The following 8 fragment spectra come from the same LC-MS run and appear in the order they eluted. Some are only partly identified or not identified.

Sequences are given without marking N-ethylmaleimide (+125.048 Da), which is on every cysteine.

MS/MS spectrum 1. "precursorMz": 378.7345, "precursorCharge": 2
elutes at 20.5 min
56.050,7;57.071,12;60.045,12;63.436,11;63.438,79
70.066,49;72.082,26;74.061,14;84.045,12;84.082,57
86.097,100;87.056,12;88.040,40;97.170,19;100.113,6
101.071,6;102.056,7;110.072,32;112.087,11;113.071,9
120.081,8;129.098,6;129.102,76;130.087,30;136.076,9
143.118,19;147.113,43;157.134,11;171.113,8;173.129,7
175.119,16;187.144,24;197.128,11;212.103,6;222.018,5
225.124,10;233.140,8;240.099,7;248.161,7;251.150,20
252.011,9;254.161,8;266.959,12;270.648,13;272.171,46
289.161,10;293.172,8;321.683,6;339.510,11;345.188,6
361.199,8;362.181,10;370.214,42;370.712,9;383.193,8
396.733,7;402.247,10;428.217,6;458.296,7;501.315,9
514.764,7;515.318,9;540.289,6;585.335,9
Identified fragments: no assignments
ID: no peptide assigned

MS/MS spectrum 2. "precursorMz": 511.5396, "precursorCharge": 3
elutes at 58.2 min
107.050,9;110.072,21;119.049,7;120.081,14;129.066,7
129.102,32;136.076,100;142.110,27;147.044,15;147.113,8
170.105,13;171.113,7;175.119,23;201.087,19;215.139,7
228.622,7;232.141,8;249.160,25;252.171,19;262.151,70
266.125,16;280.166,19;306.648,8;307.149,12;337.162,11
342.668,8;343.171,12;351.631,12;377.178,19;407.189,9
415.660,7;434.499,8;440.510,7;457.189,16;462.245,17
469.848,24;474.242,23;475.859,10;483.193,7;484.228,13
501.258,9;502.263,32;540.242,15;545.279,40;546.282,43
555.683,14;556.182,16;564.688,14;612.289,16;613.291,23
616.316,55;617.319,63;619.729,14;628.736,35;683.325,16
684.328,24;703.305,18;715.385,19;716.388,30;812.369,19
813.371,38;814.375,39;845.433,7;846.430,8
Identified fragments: no assignments
ID: unidentified

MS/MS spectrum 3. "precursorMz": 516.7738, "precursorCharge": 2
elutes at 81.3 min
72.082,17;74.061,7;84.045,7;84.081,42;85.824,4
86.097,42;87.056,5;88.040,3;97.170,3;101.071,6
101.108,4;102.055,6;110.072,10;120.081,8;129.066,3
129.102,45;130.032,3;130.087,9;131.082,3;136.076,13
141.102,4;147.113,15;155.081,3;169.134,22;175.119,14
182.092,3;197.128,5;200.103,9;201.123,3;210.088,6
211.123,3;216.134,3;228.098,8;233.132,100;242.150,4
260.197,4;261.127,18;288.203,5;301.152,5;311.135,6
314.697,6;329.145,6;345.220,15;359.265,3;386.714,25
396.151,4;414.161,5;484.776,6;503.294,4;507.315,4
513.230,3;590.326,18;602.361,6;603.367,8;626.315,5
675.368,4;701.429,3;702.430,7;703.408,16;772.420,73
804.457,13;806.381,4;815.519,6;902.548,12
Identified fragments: no assignments
ID: unidentified

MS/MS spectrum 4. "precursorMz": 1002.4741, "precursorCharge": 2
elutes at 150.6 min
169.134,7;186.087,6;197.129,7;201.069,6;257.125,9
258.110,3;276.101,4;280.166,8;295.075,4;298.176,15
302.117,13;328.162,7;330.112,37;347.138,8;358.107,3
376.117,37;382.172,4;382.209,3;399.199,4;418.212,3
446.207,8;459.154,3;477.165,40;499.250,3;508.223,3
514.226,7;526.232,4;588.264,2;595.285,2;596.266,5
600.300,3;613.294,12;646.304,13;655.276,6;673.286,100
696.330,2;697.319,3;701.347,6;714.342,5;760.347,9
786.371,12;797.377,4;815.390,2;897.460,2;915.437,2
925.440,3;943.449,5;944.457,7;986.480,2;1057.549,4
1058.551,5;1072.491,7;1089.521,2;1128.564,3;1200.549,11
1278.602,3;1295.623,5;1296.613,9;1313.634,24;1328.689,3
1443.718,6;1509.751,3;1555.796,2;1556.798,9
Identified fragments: no assignments
ID: unknown
A peptide near this m/z would explain some peaks: GAM(+15.99)AVIDGNVLAINPGEDTK (2+), giving b3 276.101, b4 347.138, b5 446.207, y6 646.304, y7 760.347, b10 944.457, y10 1057.549, y15 1555.796

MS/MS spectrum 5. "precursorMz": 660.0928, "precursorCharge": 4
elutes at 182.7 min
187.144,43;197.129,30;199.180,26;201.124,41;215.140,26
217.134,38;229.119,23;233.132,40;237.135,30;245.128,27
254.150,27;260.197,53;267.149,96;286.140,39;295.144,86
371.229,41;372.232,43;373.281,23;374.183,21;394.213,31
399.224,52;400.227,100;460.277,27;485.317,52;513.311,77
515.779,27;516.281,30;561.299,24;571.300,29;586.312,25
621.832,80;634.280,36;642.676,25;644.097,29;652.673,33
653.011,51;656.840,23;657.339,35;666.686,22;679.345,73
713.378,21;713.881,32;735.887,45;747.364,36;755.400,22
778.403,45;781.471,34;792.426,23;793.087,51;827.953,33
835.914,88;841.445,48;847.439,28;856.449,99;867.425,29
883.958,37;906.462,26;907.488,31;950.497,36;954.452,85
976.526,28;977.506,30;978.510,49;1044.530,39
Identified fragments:
ion	m/z
y11^2	586.312
y12^2	621.832
y13^2	679.345
y14^2	735.887
y15^2	792.426
y16^2	827.953
y21^3	755.400
y22^3	793.087
y2-17	245.128
y17-17^2	883.958
b2-64	197.129
a2	233.132
p-64^4	644.097
ID: M(+15.99)LLELTHEAIIDAGLNPSDLRGSR
Posterior probability: 90%
Not ruled out: none
PTMs: oxidation on M1; Bond coverage: 8 of 23

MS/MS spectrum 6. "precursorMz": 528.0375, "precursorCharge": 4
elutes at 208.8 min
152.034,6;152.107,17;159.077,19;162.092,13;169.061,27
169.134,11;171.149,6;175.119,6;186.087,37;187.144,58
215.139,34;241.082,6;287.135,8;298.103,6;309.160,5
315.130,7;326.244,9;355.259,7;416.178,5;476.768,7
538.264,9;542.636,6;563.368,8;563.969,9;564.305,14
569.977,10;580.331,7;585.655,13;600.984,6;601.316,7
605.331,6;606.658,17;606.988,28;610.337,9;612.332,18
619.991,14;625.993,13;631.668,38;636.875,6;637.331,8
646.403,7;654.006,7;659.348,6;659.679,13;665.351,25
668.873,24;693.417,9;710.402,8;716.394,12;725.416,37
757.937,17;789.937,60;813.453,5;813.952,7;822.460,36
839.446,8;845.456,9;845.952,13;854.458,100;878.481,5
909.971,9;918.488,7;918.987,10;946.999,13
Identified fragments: no assignments
ID: unidentified

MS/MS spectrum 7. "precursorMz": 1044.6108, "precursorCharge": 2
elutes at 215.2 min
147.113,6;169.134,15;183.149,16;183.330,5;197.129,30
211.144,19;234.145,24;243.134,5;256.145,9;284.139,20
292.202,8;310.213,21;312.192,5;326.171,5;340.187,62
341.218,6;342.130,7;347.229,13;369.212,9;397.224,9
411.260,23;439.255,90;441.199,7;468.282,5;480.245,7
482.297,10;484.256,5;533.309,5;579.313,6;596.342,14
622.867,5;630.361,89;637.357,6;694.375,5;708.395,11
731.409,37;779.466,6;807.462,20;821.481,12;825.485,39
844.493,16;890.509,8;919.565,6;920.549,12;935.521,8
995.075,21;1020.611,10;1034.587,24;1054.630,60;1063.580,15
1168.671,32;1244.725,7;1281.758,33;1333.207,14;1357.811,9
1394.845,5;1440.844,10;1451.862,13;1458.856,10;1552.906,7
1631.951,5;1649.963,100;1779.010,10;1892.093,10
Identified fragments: no assignments
ID: none found

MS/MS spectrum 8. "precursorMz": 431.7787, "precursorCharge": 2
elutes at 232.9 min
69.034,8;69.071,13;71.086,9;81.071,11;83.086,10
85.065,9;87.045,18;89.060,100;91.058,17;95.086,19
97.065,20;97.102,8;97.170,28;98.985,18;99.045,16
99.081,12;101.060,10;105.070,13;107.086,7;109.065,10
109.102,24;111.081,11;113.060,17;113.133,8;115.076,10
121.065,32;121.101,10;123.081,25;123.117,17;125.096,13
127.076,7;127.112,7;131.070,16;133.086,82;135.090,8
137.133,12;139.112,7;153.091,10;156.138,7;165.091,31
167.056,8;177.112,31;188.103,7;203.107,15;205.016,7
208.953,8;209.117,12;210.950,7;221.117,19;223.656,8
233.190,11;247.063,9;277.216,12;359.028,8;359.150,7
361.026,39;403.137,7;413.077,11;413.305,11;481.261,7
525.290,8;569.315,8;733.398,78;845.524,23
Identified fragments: no assignments
ID: SLVIFRK
Posterior probability: 25%
Not ruled out: another sequence or form (75%)

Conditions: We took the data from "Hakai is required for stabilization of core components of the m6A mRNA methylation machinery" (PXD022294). Organism(s): Drosophila melanogaster. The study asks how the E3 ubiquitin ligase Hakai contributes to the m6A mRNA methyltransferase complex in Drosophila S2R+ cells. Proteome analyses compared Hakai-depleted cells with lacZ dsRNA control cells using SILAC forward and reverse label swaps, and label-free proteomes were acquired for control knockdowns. Experimental condition: strain: S2R+; material: cells; genotype: control knockdown (lacZ dsRNA). The proteins were cleaved with trypsin. Instrument and fragmentation method: Q Exactive Plus, HCD.